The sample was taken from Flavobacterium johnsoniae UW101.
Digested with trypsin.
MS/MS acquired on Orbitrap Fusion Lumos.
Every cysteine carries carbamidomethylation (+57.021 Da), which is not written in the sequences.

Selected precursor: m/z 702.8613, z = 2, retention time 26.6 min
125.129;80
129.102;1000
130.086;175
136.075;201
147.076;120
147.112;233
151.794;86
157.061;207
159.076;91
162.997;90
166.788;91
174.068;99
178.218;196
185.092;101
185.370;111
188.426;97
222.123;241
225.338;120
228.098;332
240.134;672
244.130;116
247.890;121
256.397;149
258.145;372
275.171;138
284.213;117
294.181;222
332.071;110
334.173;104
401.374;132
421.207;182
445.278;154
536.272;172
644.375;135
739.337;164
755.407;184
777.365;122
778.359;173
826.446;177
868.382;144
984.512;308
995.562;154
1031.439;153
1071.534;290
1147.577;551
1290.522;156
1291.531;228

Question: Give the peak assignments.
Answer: y1 +K 147.112, y2 +Q 275.171, y4 +GI 445.278, y6 +FY 755.407, y7 +A 826.446, y9 +GT 984.512, y10 +Y 1147.577, b2 +EK 258.145, b3 +Y 421.207, y1-H2O 129.102, y1-NH3 130.086, b2-H2O 240.134, YGI internal 334.173, imm Y 136.075

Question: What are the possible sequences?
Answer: EKYGTAFYGIQK 0.99

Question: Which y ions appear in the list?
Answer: y1, y2, y4, y6, y7, y9 and y10.

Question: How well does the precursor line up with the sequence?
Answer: With a calculated m/z of 702.8615, the error comes to -0.3 ppm.